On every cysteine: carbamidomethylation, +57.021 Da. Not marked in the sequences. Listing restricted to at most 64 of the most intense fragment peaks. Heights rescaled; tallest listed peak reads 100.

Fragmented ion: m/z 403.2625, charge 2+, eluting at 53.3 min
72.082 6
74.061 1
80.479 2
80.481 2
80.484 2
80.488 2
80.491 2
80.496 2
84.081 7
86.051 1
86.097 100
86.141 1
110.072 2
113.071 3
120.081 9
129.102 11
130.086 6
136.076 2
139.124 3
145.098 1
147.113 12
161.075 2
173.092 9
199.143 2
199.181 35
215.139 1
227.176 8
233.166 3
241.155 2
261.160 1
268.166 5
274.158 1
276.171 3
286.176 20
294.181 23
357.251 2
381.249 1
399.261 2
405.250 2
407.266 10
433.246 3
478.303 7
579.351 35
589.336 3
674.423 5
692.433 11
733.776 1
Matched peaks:
y1 +K 147.113
y2 +F 294.181
y3 +L 407.266
y4 +A 478.303
y5 +T 579.351
y6 +L 692.433
b2 +LL 227.176
b4 +TA 399.261
y1-18 129.102
y1-17 130.086
y2-18 276.171
y6-18 674.423
b4-18 381.249
a2 199.181
internal-TA-28 145.098
internal-TA 173.092
internal-LT 215.139
internal-LF-28 233.166
internal-LF 261.160
internal-LTA-18 268.166
internal-LTA 286.176
internal-TALF 433.246
imm(T) 74.061
imm(K-17) 84.081
imm(L/I) 86.097
imm(F) 120.081
Putative IDs: {"LLTALFK": "confident, 99%"}
Elemental formula: C40H68N8O9
Theoretical neutral mass: 804.5109 Da
Mass error: -0.6 ppm
Bond coverage: 6 of 6
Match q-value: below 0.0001
Precursor neutral mass: 804.510 Da
Order taken from the database: none

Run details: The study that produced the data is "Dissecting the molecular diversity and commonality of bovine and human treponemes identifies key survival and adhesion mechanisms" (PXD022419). Recorded for this sample: organism: Treponema phagedenis; material: cell pellet. For digestion, trypsin was used. Run on Q Exactive.